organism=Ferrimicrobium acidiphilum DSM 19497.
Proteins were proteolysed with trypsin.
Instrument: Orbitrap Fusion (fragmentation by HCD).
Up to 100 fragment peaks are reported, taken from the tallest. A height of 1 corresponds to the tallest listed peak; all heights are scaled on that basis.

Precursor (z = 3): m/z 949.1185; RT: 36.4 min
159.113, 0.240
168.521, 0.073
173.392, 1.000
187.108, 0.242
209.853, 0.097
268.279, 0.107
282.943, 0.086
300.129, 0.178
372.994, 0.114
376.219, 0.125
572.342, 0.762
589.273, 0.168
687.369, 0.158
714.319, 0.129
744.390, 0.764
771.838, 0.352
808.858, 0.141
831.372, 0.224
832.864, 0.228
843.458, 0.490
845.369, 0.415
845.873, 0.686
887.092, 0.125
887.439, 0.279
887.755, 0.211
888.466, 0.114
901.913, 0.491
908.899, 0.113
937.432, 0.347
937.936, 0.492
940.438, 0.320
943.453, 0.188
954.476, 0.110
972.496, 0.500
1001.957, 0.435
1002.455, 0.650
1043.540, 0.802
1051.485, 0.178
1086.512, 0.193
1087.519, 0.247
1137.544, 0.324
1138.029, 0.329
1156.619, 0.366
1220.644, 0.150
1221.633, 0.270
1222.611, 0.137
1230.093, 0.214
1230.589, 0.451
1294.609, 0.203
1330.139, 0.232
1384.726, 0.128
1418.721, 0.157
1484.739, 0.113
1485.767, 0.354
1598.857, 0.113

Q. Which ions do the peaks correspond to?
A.
y4 376.219
y6 +PV 572.342
y7 +D 687.369
y8 +G 744.390
y9 +V 843.458
y10 +E 972.496
y11 +A 1043.540
y12 +L 1156.619
y14 +DF 1418.721
y24(2+) 1230.093
y25(2+) +E 1294.609
y26(2+) +A 1330.139
y26(3+) 887.092
b2 +SV 187.108
b14(2+) 714.319
b15(2+) +D 771.838
b16(2+) +F 845.369
b17(2+) +L 901.913
b18(2+) +A 937.432
b19(2+) +E 1001.957
b20(2+) +V 1051.485
a2 159.113
precursor-NH3(3+) 943.453
b16(2+)+i 845.873
b18(2+)+i 937.936
b19(2+)+i 1002.455
y24(2+)+i 1230.589

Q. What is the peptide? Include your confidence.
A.
1. SVAEGETGHAFGHFDFLAEVGDPVTGAK (0.99)